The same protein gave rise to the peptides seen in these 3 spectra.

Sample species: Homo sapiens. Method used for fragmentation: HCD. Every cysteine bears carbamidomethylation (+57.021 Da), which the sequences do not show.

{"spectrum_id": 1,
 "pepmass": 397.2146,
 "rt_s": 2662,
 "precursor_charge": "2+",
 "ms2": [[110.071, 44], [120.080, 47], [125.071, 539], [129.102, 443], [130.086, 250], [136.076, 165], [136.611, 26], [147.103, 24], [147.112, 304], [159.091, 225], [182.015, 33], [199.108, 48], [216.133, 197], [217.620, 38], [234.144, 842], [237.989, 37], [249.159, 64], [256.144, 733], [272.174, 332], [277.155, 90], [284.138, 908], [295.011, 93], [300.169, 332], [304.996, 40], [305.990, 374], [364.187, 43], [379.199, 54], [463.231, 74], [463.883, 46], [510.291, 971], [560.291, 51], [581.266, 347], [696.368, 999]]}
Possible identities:
1. PWIYSK: 0.90
Interpreted peaks: 129.102 y1-H2O, 130.086 y1-NH3, 136.076 immonium Y, 147.112 y1, 159.091 immonium W, 216.133 y2-H2O, 234.144 y2, 249.159 int IY-CO, 256.144 a2, 272.174 int WI-CO, 277.155 int IY, 284.138 b2, 300.169 int WI, 364.187 int IYS, 379.199 y3-H2O, 463.231 int WIY, 510.291 y4, 696.368 y5

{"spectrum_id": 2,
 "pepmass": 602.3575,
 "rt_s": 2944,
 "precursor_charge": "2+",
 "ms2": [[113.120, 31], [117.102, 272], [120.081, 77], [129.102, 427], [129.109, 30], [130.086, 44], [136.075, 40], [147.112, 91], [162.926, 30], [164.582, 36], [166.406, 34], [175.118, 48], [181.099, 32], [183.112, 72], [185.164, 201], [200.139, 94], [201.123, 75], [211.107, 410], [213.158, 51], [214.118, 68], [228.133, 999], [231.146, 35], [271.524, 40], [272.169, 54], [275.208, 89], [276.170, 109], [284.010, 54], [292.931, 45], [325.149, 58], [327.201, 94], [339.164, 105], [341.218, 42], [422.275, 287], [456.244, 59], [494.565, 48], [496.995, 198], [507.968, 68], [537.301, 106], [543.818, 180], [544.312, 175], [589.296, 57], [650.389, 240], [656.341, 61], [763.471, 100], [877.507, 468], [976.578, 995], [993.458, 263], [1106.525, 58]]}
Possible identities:
1. VQVNLIDFKK: 0.99
Interpreted peaks: 120.081 immonium F, 129.102 y1-H2O, 130.086 y1-NH3, 147.112 y1, 200.139 a2, 211.107 b2-NH3, 214.118 int VN, 228.133 b2, 275.208 y2, 276.170 int FK, 327.201 b3, 341.218 int NLI, 422.275 y3, 456.244 int NLID, 537.301 y4, 543.818 y9-H2O²⁺, 544.312 y9-NH3²⁺, 650.389 y5, 763.471 y6, 877.507 y7, 976.578 y8

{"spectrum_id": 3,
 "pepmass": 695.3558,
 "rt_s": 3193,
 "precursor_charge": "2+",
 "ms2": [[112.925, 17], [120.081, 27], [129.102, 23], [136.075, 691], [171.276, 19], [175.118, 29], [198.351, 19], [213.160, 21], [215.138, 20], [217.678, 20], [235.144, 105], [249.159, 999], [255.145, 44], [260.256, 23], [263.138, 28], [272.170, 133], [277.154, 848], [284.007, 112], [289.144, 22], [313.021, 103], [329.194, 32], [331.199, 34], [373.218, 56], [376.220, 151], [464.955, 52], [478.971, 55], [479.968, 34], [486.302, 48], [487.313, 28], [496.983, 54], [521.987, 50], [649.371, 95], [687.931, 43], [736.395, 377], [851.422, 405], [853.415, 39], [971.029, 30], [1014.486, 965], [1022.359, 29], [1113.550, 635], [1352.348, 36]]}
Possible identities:
1. YLVYDSYLTPR: 0.99
Interpreted peaks: 136.075 immonium Y, 175.118 y1, 213.160 int LV, 215.138 int LT, 235.144 int VY-CO, 249.159 a2, 255.145 y2-NH3, 263.138 int VY, 272.170 y2, 277.154 b2, 373.218 y3, 376.220 b3, 486.302 y4, 649.371 y5, 736.395 y6, 851.422 y7, 1014.486 y8, 1113.550 y9

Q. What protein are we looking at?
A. Transmembrane protease serine 13 (TMPRSS13, Q9BYE2).

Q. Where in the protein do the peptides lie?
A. VQVNLIDFKK (470-479), YLVYDSYLTPR (483-493), PWIYSK (552-557).

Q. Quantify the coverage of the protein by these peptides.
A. 27 of 586 residues (5%).